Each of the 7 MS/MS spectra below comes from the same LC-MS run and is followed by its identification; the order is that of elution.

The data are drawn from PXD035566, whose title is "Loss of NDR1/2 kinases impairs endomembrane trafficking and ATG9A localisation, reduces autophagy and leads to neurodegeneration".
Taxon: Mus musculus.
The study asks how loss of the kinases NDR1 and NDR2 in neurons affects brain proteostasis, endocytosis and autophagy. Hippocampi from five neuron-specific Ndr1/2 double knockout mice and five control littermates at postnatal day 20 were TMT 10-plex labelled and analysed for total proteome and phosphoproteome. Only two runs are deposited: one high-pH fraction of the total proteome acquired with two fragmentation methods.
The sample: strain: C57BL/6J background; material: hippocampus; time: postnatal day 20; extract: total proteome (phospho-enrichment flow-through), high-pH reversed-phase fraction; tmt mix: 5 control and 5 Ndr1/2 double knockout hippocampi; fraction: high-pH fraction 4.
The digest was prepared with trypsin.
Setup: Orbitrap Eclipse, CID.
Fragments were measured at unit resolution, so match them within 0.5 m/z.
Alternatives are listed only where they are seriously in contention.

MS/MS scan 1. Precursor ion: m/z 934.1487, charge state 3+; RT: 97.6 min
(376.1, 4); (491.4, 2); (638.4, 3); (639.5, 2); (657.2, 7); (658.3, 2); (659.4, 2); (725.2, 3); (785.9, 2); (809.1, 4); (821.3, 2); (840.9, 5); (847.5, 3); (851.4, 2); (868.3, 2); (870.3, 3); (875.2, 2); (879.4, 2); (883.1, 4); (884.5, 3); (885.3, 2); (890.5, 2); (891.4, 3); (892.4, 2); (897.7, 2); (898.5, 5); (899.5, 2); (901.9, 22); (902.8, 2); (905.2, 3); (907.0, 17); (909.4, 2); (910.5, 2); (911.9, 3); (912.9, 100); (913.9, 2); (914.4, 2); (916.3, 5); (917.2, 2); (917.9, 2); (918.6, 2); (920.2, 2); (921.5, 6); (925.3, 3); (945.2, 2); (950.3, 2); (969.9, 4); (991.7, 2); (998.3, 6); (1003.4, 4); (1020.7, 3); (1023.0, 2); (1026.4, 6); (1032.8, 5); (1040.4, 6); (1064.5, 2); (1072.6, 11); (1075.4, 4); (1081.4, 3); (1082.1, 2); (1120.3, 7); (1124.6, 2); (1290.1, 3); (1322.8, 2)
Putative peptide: (+229.16)-SGPADSFNDRVFASEM(+15.99)NAGIIK(+229.16) [probable]
PTMs: a TMT 6/10/11-plex tag on the N-terminus, oxidation on M16 and a TMT 6/10/11-plex tag on K22
Intensity explained: 10%
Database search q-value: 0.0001
Residues the ladder does not order: S1-D5, S6-F7, D9-I21
What each peak is:
(376.1, 4) = y1; (491.4, 2) = unknown; (638.4, 3) = unknown; (639.5, 2) = unknown; (657.2, 7) = b5; (658.3, 2) = b5 M+1; (659.4, 2) = unknown; (725.2, 3) = unknown; (785.9, 2) = unknown; (809.1, 4) = unknown; (821.3, 2) = unknown; (840.9, 5) = unknown; (847.5, 3) = unknown; (851.4, 2) = unknown; (868.3, 2) = unknown; (870.3, 3) = unknown; (875.2, 2) = unknown; (879.4, 2) = unknown; (883.1, 4) = unknown; (884.5, 3) = unknown; (885.3, 2) = unknown; (890.5, 2) = unknown; (891.4, 3) = b7; (892.4, 2) = b7 M+1; (897.7, 2) = unknown; (898.5, 5) = y14++; (899.5, 2) = unknown; (901.9, 22) = unknown; (902.8, 2) = unknown; (905.2, 3) = unknown; (907.0, 17) = unknown; (909.4, 2) = unknown; (910.5, 2) = unknown; (911.9, 3) = unknown; (912.9, 100) = unknown; (913.9, 2) = unknown; (914.4, 2) = unknown; (916.3, 5) = unknown; (917.2, 2) = unknown; (917.9, 2) = unknown; (918.6, 2) = unknown; (920.2, 2) = unknown; (921.5, 6) = unknown; (925.3, 3) = unknown; (945.2, 2) = unknown; (950.3, 2) = unknown; (969.9, 4) = unknown; (991.7, 2) = unknown; (998.3, 6) = unknown; (1003.4, 4) = unknown; (1020.7, 3) = unknown; (1023.0, 2) = unknown; (1026.4, 6) = unknown; (1032.8, 5) = unknown; (1040.4, 6) = unknown; (1064.5, 2) = unknown; (1072.6, 11) = y17++; (1075.4, 4) = unknown; (1081.4, 3) = unknown; (1082.1, 2) = unknown; (1120.3, 7) = unknown; (1124.6, 2) = unknown; (1290.1, 3) = unknown; (1322.8, 2) = unknown

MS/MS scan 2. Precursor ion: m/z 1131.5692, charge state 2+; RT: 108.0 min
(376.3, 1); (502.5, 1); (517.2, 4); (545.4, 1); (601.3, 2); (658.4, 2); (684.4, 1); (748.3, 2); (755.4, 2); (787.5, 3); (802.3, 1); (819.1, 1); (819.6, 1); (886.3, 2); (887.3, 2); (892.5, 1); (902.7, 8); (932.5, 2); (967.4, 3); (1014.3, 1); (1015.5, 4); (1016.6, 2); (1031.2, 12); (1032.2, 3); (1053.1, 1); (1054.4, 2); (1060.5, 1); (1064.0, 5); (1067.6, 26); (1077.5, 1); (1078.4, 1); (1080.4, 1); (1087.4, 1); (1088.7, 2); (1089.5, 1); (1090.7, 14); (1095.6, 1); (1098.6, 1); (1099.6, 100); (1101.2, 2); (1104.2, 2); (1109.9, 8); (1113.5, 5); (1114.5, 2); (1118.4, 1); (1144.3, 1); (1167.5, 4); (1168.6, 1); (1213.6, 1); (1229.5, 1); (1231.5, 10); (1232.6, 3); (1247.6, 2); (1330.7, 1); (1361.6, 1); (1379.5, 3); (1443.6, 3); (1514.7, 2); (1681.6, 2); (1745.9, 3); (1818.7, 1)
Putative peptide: (+229.16)-NGTVM(+15.99)APDLPEM(+15.99)LDLAGTR [probable]
PTMs: a TMT 6/10/11-plex tag on the N-terminus, oxidation on M5 and oxidation on M12
Intensity explained: 15%
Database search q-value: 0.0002
Residues the ladder does not order: N1-M5, P7-D8, L9-D14, L15-R19
What each peak is:
(376.3, 1) = unknown; (502.5, 1) = unknown; (517.2, 4) = y5; (545.4, 1) = unknown; (601.3, 2) = unknown; (658.4, 2) = unknown; (684.4, 1) = unknown; (748.3, 2) = b5; (755.4, 2) = unknown; (787.5, 3) = unknown; (802.3, 1) = b6-NH3; (819.1, 1) = unknown; (819.6, 1) = unknown; (886.3, 2) = unknown; (887.3, 2) = unknown; (892.5, 1) = unknown; (902.7, 8) = unknown; (932.5, 2) = unknown; (967.4, 3) = unknown; (1014.3, 1) = unknown; (1015.5, 4) = unknown; (1016.6, 2) = unknown; (1031.2, 12) = b8; (1032.2, 3) = b8 M+1; (1053.1, 1) = unknown; (1054.4, 2) = unknown; (1060.5, 1) = unknown; (1064.0, 5) = unknown; (1067.6, 26) = unknown; (1077.5, 1) = unknown; (1078.4, 1) = unknown; (1080.4, 1) = unknown; (1087.4, 1) = unknown; (1088.7, 2) = unknown; (1089.5, 1) = unknown; (1090.7, 14) = unknown; (1095.6, 1) = unknown; (1098.6, 1) = unknown; (1099.6, 100) = unknown; (1101.2, 2) = unknown; (1104.2, 2) = unknown; (1109.9, 8) = unknown; (1113.5, 5) = unknown; (1114.5, 2) = unknown; (1118.4, 1) = unknown; (1144.3, 1) = unknown; (1167.5, 4) = unknown; (1168.6, 1) = unknown; (1213.6, 1) = unknown; (1229.5, 1) = unknown; (1231.5, 10) = y11; (1232.6, 3) = y11 M+1; (1247.6, 2) = unknown; (1330.7, 1) = unknown; (1361.6, 1) = unknown; (1379.5, 3) = unknown; (1443.6, 3) = y13; (1514.7, 2) = unknown; (1681.6, 2) = unknown; (1745.9, 3) = b14; (1818.7, 1) = unknown

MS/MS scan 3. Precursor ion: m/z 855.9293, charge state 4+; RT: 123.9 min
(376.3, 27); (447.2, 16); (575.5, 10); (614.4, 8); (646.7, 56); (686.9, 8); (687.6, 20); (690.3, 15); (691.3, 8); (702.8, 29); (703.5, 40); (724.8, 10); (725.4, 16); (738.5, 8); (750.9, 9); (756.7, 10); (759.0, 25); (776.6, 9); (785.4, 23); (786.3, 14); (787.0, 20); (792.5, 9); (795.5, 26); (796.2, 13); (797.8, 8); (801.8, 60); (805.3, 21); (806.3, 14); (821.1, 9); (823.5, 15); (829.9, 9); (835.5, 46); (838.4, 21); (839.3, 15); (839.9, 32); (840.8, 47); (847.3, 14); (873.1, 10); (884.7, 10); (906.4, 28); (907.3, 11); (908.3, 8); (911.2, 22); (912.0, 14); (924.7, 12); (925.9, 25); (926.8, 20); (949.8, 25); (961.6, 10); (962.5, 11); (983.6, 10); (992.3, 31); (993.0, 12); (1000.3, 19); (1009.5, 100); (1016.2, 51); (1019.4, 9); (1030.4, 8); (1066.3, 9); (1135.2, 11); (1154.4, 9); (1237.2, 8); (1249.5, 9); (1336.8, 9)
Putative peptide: (+229.16)-M(+15.99)DEYVASLHLPSFDAHLTELTDDQAK(+229.16) [secure]
PTMs: a TMT 6/10/11-plex tag on the N-terminus, oxidation on M1 and a TMT 6/10/11-plex tag on K26
Intensity explained: 36%
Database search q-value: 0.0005
Residues the ladder does not order: M1-L8, P11-D14, T18-E19, D23-Q24
What each peak is:
(376.3, 27) = y1; (447.2, 16) = y2; (575.5, 10) = unknown; (614.4, 8) = unknown; (646.7, 56) = b9++; (686.9, 8) = unknown; (687.6, 20) = unknown; (690.3, 15) = y4; (691.3, 8) = y4 M+1; (702.8, 29) = b10++; (703.5, 40) = unknown; (724.8, 10) = unknown; (725.4, 16) = unknown; (738.5, 8) = unknown; (750.9, 9) = unknown; (756.7, 10) = unknown; (759.0, 25) = unknown; (776.6, 9) = unknown; (785.4, 23) = unknown; (786.3, 14) = unknown; (787.0, 20) = unknown; (792.5, 9) = unknown; (795.5, 26) = unknown; (796.2, 13) = unknown; (797.8, 8) = unknown; (801.8, 60) = unknown; (805.3, 21) = y5; (806.3, 14) = y5 M+1; (821.1, 9) = unknown; (823.5, 15) = unknown; (829.9, 9) = unknown; (835.5, 46) = unknown; (838.4, 21) = unknown; (839.3, 15) = unknown; (839.9, 32) = unknown; (840.8, 47) = unknown; (847.3, 14) = unknown; (873.1, 10) = unknown; (884.7, 10) = unknown; (906.4, 28) = y6; (907.3, 11) = y6 M+1; (908.3, 8) = unknown; (911.2, 22) = b22+++; (912.0, 14) = unknown; (924.7, 12) = unknown; (925.9, 25) = b14++; (926.8, 20) = unknown; (949.8, 25) = unknown; (961.6, 10) = b15++; (962.5, 11) = unknown; (983.6, 10) = unknown; (992.3, 31) = b24+++; (993.0, 12) = unknown; (1000.3, 19) = unknown; (1009.5, 100) = y16++; (1016.2, 51) = unknown; (1019.4, 9) = y7; (1030.4, 8) = b16++; (1066.3, 9) = unknown; (1135.2, 11) = unknown; (1154.4, 9) = b8; (1237.2, 8) = unknown; (1249.5, 9) = y9; (1336.8, 9) = unknown

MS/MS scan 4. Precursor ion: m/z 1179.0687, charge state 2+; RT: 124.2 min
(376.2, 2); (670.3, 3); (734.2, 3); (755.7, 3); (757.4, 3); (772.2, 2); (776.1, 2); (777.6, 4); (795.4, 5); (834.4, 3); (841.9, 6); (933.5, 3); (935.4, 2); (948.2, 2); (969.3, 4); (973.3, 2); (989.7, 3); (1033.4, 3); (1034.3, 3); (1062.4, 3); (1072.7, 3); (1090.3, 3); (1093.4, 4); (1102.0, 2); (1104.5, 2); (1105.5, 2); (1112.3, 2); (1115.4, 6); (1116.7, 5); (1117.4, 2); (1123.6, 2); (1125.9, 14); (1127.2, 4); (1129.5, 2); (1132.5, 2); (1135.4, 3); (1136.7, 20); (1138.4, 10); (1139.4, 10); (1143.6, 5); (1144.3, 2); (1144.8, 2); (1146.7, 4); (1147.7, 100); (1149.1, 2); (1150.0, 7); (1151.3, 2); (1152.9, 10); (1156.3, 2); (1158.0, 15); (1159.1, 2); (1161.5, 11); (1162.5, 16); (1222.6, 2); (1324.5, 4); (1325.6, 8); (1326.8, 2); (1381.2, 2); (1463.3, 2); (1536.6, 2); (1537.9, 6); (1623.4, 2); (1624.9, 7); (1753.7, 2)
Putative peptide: (+229.16)-DM(+15.99)LESPDFSTVLNTC(+57.02)LNR [probable]
PTMs: a TMT 6/10/11-plex tag on the N-terminus, oxidation on M2 and carbamidomethylation on C15
Intensity explained: 7%
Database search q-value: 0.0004
Residues the ladder does not order: D1-M2, L3-E4, S5-D7, F8-R18
What each peak is:
(376.2, 2) = unknown; (670.3, 3) = unknown; (734.2, 3) = b4; (755.7, 3) = unknown; (757.4, 3) = unknown; (772.2, 2) = unknown; (776.1, 2) = unknown; (777.6, 4) = unknown; (795.4, 5) = unknown; (834.4, 3) = unknown; (841.9, 6) = unknown; (933.5, 3) = y16++; (935.4, 2) = unknown; (948.2, 2) = unknown; (969.3, 4) = unknown; (973.3, 2) = unknown; (989.7, 3) = unknown; (1033.4, 3) = b7; (1034.3, 3) = unknown; (1062.4, 3) = unknown; (1072.7, 3) = unknown; (1090.3, 3) = unknown; (1093.4, 4) = unknown; (1102.0, 2) = unknown; (1104.5, 2) = unknown; (1105.5, 2) = unknown; (1112.3, 2) = unknown; (1115.4, 6) = unknown; (1116.7, 5) = unknown; (1117.4, 2) = unknown; (1123.6, 2) = unknown; (1125.9, 14) = unknown; (1127.2, 4) = unknown; (1129.5, 2) = unknown; (1132.5, 2) = unknown; (1135.4, 3) = unknown; (1136.7, 20) = unknown; (1138.4, 10) = unknown; (1139.4, 10) = unknown; (1143.6, 5) = unknown; (1144.3, 2) = unknown; (1144.8, 2) = unknown; (1146.7, 4) = unknown; (1147.7, 100) = unknown; (1149.1, 2) = unknown; (1150.0, 7) = unknown; (1151.3, 2) = unknown; (1152.9, 10) = unknown; (1156.3, 2) = unknown; (1158.0, 15) = unknown; (1159.1, 2) = unknown; (1161.5, 11) = unknown; (1162.5, 16) = b8-H2O; (1222.6, 2) = unknown; (1324.5, 4) = unknown; (1325.6, 8) = unknown; (1326.8, 2) = unknown; (1381.2, 2) = unknown; (1463.3, 2) = unknown; (1536.6, 2) = unknown; (1537.9, 6) = unknown; (1623.4, 2) = unknown; (1624.9, 7) = unknown; (1753.7, 2) = unknown

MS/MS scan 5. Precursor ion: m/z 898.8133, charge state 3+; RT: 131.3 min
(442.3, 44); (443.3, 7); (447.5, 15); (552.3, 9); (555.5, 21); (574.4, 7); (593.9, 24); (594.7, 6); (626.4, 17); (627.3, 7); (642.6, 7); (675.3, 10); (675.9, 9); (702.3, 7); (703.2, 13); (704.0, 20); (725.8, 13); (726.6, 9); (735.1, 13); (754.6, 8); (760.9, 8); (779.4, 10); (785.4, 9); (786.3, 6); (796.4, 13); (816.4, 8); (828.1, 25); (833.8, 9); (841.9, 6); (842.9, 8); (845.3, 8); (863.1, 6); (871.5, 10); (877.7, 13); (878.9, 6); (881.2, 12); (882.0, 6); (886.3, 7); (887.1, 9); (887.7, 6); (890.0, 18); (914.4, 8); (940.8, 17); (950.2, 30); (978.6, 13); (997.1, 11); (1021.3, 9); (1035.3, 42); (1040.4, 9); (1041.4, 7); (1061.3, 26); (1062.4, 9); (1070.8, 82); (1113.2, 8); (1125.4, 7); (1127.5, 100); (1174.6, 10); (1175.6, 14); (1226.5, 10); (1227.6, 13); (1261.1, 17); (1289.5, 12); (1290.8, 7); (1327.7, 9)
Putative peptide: (+229.16)-LELGHNPLTYTGEEDGLALPGLR [secure]
PTMs: a TMT 6/10/11-plex tag on the N-terminus
Intensity explained: 53%
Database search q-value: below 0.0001
Residues the ladder does not order: L1-G4, P7-L8, T9-Y10, G12-E13, E14-G16, G21-L22
What each peak is:
(442.3, 44) = y4; (443.3, 7) = y4 M+1; (447.5, 15) = b6++; (552.3, 9) = b8++; (555.5, 21) = y5; (574.4, 7) = unknown; (593.9, 24) = unknown; (594.7, 6) = unknown; (626.4, 17) = y6; (627.3, 7) = y6 M+1; (642.6, 7) = b4; (675.3, 10) = unknown; (675.9, 9) = unknown; (702.3, 7) = unknown; (703.2, 13) = unknown; (704.0, 20) = unknown; (725.8, 13) = unknown; (726.6, 9) = unknown; (735.1, 13) = b11++; (754.6, 8) = b12-H2O++; (760.9, 8) = unknown; (779.4, 10) = b5; (785.4, 9) = unknown; (786.3, 6) = unknown; (796.4, 13) = y8 or y15++; (816.4, 8) = unknown; (828.1, 25) = b13++; (833.8, 9) = unknown; (841.9, 6) = unknown; (842.9, 8) = unknown; (845.3, 8) = unknown; (863.1, 6) = unknown; (871.5, 10) = unknown; (877.7, 13) = unknown; (878.9, 6) = unknown; (881.2, 12) = unknown; (882.0, 6) = unknown; (886.3, 7) = unknown; (887.1, 9) = unknown; (887.7, 6) = unknown; (890.0, 18) = unknown; (914.4, 8) = unknown; (940.8, 17) = unknown; (950.2, 30) = unknown; (978.6, 13) = b16++; (997.1, 11) = unknown; (1021.3, 9) = unknown; (1035.3, 42) = b17++; (1040.4, 9) = y10; (1041.4, 7) = y10 M+1; (1061.3, 26) = unknown; (1062.4, 9) = unknown; (1070.8, 82) = b18++; (1113.2, 8) = unknown; (1125.4, 7) = unknown; (1127.5, 100) = b19++; (1174.6, 10) = unknown; (1175.6, 14) = b20++; (1226.5, 10) = y12; (1227.6, 13) = unknown; (1261.1, 17) = b22++; (1289.5, 12) = unknown; (1290.8, 7) = unknown; (1327.7, 9) = y13

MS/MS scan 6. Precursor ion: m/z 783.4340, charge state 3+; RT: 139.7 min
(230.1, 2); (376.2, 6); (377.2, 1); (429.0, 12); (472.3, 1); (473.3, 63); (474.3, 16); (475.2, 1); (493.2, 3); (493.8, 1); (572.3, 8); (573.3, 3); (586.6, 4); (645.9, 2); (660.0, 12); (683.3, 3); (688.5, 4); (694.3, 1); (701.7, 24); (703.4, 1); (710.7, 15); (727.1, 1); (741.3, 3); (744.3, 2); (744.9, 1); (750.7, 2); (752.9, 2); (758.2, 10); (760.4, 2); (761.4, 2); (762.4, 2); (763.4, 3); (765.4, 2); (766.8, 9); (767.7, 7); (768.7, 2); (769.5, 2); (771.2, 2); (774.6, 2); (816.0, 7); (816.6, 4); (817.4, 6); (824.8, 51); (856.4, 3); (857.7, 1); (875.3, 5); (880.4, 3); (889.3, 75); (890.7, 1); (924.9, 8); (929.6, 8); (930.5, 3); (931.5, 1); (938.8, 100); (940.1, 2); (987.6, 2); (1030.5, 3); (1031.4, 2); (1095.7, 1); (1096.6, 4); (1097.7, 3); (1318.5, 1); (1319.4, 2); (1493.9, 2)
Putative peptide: (+229.16)-ERLLDEWFTLDEVPK(+229.16) [secure]
PTMs: a TMT 6/10/11-plex tag on the N-terminus and a TMT 6/10/11-plex tag on K15
Intensity explained: 74%
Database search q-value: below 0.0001
Residues the ladder does not order: E1-L4
What each peak is:
(230.1, 2) = unknown; (376.2, 6) = y1; (377.2, 1) = y1 M+1; (429.0, 12) = b5++; (472.3, 1) = unknown; (473.3, 63) = y2; (474.3, 16) = y2 M+1; (475.2, 1) = unknown; (493.2, 3) = b6++; (493.8, 1) = unknown; (572.3, 8) = y3; (573.3, 3) = y3 M+1; (586.6, 4) = b7++; (645.9, 2) = unknown; (660.0, 12) = b8++; (683.3, 3) = y4-H2O; (688.5, 4) = unknown; (694.3, 1) = unknown; (701.7, 24) = unknown; (703.4, 1) = unknown; (710.7, 15) = b9++; (727.1, 1) = unknown; (741.3, 3) = b4; (744.3, 2) = unknown; (744.9, 1) = unknown; (750.7, 2) = unknown; (752.9, 2) = unknown; (758.2, 10) = b10-H2O++; (760.4, 2) = unknown; (761.4, 2) = unknown; (762.4, 2) = unknown; (763.4, 3) = unknown; (765.4, 2) = unknown; (766.8, 9) = b10++; (767.7, 7) = unknown; (768.7, 2) = unknown; (769.5, 2) = unknown; (771.2, 2) = unknown; (774.6, 2) = unknown; (816.0, 7) = unknown; (816.6, 4) = unknown; (817.4, 6) = unknown; (824.8, 51) = b11++; (856.4, 3) = b5; (857.7, 1) = unknown; (875.3, 5) = unknown; (880.4, 3) = unknown; (889.3, 75) = b12++; (890.7, 1) = unknown; (924.9, 8) = unknown; (929.6, 8) = unknown; (930.5, 3) = unknown; (931.5, 1) = unknown; (938.8, 100) = b13++; (940.1, 2) = unknown; (987.6, 2) = unknown; (1030.5, 3) = y7; (1031.4, 2) = y7 M+1; (1095.7, 1) = unknown; (1096.6, 4) = unknown; (1097.7, 3) = unknown; (1318.5, 1) = unknown; (1319.4, 2) = unknown; (1493.9, 2) = unknown

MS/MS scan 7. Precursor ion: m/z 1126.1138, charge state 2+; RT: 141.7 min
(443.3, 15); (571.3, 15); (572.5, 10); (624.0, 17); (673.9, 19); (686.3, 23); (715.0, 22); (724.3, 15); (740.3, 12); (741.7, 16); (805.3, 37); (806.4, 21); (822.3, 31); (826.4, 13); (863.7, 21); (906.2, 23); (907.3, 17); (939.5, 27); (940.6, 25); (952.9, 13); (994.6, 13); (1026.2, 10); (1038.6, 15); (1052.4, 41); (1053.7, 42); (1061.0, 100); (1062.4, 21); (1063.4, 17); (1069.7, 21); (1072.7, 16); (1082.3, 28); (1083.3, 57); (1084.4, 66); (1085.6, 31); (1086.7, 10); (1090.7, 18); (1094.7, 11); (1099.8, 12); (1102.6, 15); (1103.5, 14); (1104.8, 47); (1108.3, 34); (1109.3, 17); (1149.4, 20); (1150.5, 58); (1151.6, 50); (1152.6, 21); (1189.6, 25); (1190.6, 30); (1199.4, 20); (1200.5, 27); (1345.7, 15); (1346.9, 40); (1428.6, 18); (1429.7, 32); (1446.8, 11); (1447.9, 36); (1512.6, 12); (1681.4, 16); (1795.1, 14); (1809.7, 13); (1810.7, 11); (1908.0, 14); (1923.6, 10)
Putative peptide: (+229.16)-DLGPTLLIHGVTPVTC(+57.02)TDL [secure]
PTMs: a TMT 6/10/11-plex tag on the N-terminus and carbamidomethylation on C16
Intensity explained: 22%
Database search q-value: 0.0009
Residues the ladder does not order: D1-L6, P13-V14, T15-L19
What each peak is:
(443.3, 15) = unknown; (571.3, 15) = unknown; (572.5, 10) = unknown; (624.0, 17) = b10++; (673.9, 19) = unknown; (686.3, 23) = unknown; (715.0, 22) = unknown; (724.3, 15) = unknown; (740.3, 12) = unknown; (741.7, 16) = unknown; (805.3, 37) = y7; (806.4, 21) = y7 M+1; (822.3, 31) = b14++; (826.4, 13) = b6; (863.7, 21) = unknown; (906.2, 23) = y8; (907.3, 17) = unknown; (939.5, 27) = b7; (940.6, 25) = unknown; (952.9, 13) = unknown; (994.6, 13) = unknown; (1026.2, 10) = unknown; (1038.6, 15) = unknown; (1052.4, 41) = b8; (1053.7, 42) = unknown; (1061.0, 100) = unknown; (1062.4, 21) = y10; (1063.4, 17) = y10 M+1; (1069.7, 21) = unknown; (1072.7, 16) = unknown; (1082.3, 28) = unknown; (1083.3, 57) = unknown; (1084.4, 66) = unknown; (1085.6, 31) = unknown; (1086.7, 10) = unknown; (1090.7, 18) = unknown; (1094.7, 11) = unknown; (1099.8, 12) = unknown; (1102.6, 15) = unknown; (1103.5, 14) = unknown; (1104.8, 47) = unknown; (1108.3, 34) = unknown; (1109.3, 17) = unknown; (1149.4, 20) = unknown; (1150.5, 58) = unknown; (1151.6, 50) = unknown; (1152.6, 21) = unknown; (1189.6, 25) = b9; (1190.6, 30) = unknown; (1199.4, 20) = y11; (1200.5, 27) = unknown; (1345.7, 15) = b11; (1346.9, 40) = unknown; (1428.6, 18) = b12-H2O; (1429.7, 32) = unknown; (1446.8, 11) = b12; (1447.9, 36) = unknown; (1512.6, 12) = unknown; (1681.4, 16) = unknown; (1795.1, 14) = unknown; (1809.7, 13) = unknown; (1810.7, 11) = unknown; (1908.0, 14) = unknown; (1923.6, 10) = unknown